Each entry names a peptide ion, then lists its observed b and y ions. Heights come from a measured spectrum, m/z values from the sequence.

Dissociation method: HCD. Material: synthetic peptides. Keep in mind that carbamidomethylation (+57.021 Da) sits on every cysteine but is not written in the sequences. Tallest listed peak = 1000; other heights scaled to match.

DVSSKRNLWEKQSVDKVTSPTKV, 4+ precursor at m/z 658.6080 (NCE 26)
118.086 / 111 (y1)
215.103 / 222 (b2)
246.181 / 222 (y2)
430.266 / 111 (y8++)
444.282 / 222 (y4)
531.314 / 111 (y5)
632.361 / 667 (y6)
634.334 / 889 (b16+++)
667.357 / 1000 (b17+++)
672.357 / 222 (b11++)
701.039 / 222 (b18+++)
730.050 / 222 (b19+++)
731.430 / 222 (y7)
773.428 / 111 (y14++)
796.084 / 778 (b21+++)
806.443 / 667 (y21+++)
838.782 / 222 (b22+++)
886.950 / 222 (b15++)
950.997 / 222 (b16++)

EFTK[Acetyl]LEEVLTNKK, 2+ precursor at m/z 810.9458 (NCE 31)
147.113 / 100 (y1)
275.208 / 120 (y2)
277.118 / 190 (b2)
378.166 / 30 (b3)
389.251 / 210 (y3)
490.298 / 400 (y4)
548.271 / 100 (b4)
603.382 / 370 (y5)
622.366 / 180 (y10++)
661.356 / 60 (b5)
672.890 / 390 (y11++)
702.451 / 220 (y6)
746.424 / 80 (y12++)
790.398 / 40 (b6)
831.493 / 390 (y7)
919.441 / 40 (b7)
960.536 / 1000 (y8)
1018.509 / 30 (b8)
1073.620 / 930 (y9)
1131.593 / 10 (b9)
1243.726 / 280 (y10)
1344.773 / 210 (y11)

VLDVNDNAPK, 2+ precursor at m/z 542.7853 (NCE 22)
213.160 / 400 (b2)
244.166 / 80 (y2)
315.203 / 20 (y3)
328.187 / 160 (b3)
427.255 / 40 (b4)
429.246 / 20 (y4)
436.709 / 20 (y8++)
493.251 / 120 (y9++)
544.273 / 30 (y5)
658.315 / 200 (y6)
757.384 / 140 (y7)
841.405 / 30 (b8)
872.411 / 1000 (y8)
985.495 / 100 (y9)

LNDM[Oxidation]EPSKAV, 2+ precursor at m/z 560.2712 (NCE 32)
118.086 / 250 (y1)
189.123 / 300 (y2)
228.134 / 380 (b2)
317.218 / 230 (y3)
343.161 / 280 (b3)
404.250 / 80 (y4)
466.213 / 50 (b8++)
490.197 / 100 (b4)
501.303 / 1000 (y5)
501.732 / 100 (b9++)
503.729 / 50 (y9++)
619.239 / 260 (b5)
630.346 / 160 (y6)
716.292 / 50 (b6)
777.381 / 240 (y7)
803.324 / 100 (b7)
892.408 / 660 (y8)
1002.456 / 80 (b9)
1006.451 / 440 (y9)

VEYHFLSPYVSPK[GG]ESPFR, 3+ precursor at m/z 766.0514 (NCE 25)
229.118 / 140 (b2)
419.240 / 60 (y3)
487.243 / 90 (b8++)
487.756 / 1000 (y7++)
506.272 / 80 (y4)
529.241 / 50 (b4)
531.272 / 650 (y8++)
568.774 / 60 (b9++)
618.308 / 50 (b10++)
635.315 / 180 (y5)
661.824 / 60 (b11++)
662.338 / 50 (y10++)
676.309 / 80 (b5)
710.865 / 80 (y11++)
754.381 / 140 (y12++)
789.393 / 100 (b6)
876.425 / 240 (b7)
974.505 / 560 (y7)
1061.537 / 430 (y8)
1136.541 / 300 (b9)
1160.606 / 90 (y9)
1235.609 / 200 (b10)
1322.642 / 150 (b11)
1323.669 / 100 (y10)

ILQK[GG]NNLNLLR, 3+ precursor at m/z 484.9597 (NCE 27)
175.119 / 140 (y1)
227.175 / 270 (b2)
288.203 / 160 (y2)
355.234 / 50 (b3)
401.287 / 240 (y3)
413.233 / 40 (b6++)
515.330 / 1000 (y4)
549.823 / 130 (y8++)
613.852 / 220 (y9++)
628.414 / 230 (y5)
670.394 / 260 (y10++)
711.415 / 40 (b5)
742.457 / 110 (y6)
825.458 / 90 (b6)
856.500 / 140 (y7)
1098.638 / 50 (y8)

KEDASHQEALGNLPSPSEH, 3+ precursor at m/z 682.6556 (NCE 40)
156.077 / 870 (y1)
235.106 / 10 (y4++)
258.145 / 30 (b2)
266.124 / 70 (b5++)
285.119 / 180 (y2)
327.148 / 60 (y6++)
334.654 / 110 (b6++)
372.151 / 160 (y3)
373.172 / 50 (b3)
398.683 / 250 (b7++)
444.209 / 20 (b4)
463.204 / 380 (b8++)
469.204 / 1000 (y4)
498.723 / 290 (b9++)
531.241 / 40 (b5)
555.265 / 60 (b10++)
556.236 / 230 (y5)
583.775 / 50 (b11++)
640.797 / 50 (b12++)
653.289 / 390 (y6)
668.300 / 280 (b6)
766.373 / 40 (y7)
796.358 / 60 (b7)
881.424 / 10 (b17++)
925.401 / 50 (b8)
937.437 / 40 (y9)
996.438 / 80 (b9)
1050.521 / 10 (y10)
1109.522 / 20 (b10)
1166.544 / 20 (b11)
1280.587 / 30 (b12)

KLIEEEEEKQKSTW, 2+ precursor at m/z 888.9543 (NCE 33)
205.097 / 833 (y1)
242.186 / 667 (b2)
306.145 / 791 (y2)
355.270 / 1000 (b3)
393.177 / 83 (y3)
484.313 / 333 (b4)
521.272 / 875 (y4)
613.356 / 292 (b5)
628.822 / 208 (b10++)
647.302 / 42 (y10++)
649.330 / 375 (y5)
692.870 / 625 (b11++)
711.823 / 125 (y11++)
736.386 / 458 (b12++)
742.398 / 375 (b6)
768.365 / 375 (y12++)
777.425 / 500 (y6)
786.909 / 709 (b13++)
824.907 / 125 (y13++)
871.441 / 625 (b7)
906.468 / 250 (y7)
1000.483 / 458 (b8)
1035.510 / 208 (y8)
1128.578 / 458 (b9)
1256.637 / 250 (b10)
1293.596 / 208 (y10)
1384.732 / 83 (b11)
1422.638 / 208 (y11)
1535.722 / 83 (y12)

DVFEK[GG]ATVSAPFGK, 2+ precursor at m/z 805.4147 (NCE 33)
147.113 / 60 (y1)
204.134 / 260 (y2)
215.103 / 300 (b2)
351.203 / 90 (y3)
362.171 / 130 (b3)
448.255 / 1000 (y4)
491.214 / 50 (b4)
560.311 / 70 (y10++)
606.325 / 410 (y6)
698.367 / 80 (y12++)
705.393 / 210 (y7)
806.441 / 460 (y8)
877.478 / 680 (y9)
1119.616 / 240 (y10)
1248.658 / 110 (y11)
1395.727 / 60 (y12)

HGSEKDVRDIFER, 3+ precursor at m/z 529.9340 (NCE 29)
175.119 / 50 (y1)
195.088 / 40 (b2)
411.162 / 20 (b4)
451.230 / 20 (y3)
467.759 / 1000 (y7++)
512.744 / 20 (b9++)
525.272 / 20 (y8++)
564.314 / 20 (y4)
589.320 / 20 (y9++)
653.841 / 20 (y10++)
654.284 / 200 (b6)
679.341 / 30 (y5)
697.357 / 80 (y11++)
707.341 / 40 (b12++)
725.868 / 300 (y12++)